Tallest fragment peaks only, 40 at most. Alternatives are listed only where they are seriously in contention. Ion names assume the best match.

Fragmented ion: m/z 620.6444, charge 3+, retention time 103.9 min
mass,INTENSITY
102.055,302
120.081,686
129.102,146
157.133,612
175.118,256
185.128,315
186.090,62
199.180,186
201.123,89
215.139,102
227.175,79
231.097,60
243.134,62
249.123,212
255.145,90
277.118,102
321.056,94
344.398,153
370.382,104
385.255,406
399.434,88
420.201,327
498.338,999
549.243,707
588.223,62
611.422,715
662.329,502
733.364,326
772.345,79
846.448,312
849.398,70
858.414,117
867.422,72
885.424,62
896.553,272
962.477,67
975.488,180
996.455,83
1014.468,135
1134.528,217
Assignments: {"y1 +R": 175.12, "y3 +NM": 420.20, "y4 +E": 549.24, "y5 +I": 662.33, "y6 +A": 733.36, "y7 +L": 846.45, "y8 +E": 975.49, "b2 +AL": 185.13, "b8": 772.35, "b9 +I": 885.42, "b10 +E": 1014.47, "b9-H2O": 867.42, "b10-H2O": 996.46, "a2": 157.13, "int. LT": 215.14, "int. TE": 231.10, "int. IE": 243.13, "imm(E)": 102.06}
Candidates:
1. ALTEANGDIELAIENMR (confidence 99%)
Modifications: none
Molecular formula: C77H130N22O29S
Theoretical neutral mass: 1858.9095 Da
Explained intensity: 47%
Bond coverage: 9 of 16
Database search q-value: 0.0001
Residues whose order the peaks leave open: A1-L2, T3-D8, N15-M16
Likely co-fragmented peptide: FEVEKDTIGDIIILPR/3 at m/z 620.02, with b2 277.12, y3 385.26, y4 498.34, y5 611.42, b7 849.40, y8 896.55, b8 962.48, b10 1134.53

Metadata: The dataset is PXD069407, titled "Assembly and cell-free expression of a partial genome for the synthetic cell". Sample details: material: cell-free expression reaction (PURE system); time: 16 h at 37 °C; extract: tryptic digest. The peptides come from proteins digested with trypsin. Spectrometer: Q Exactive.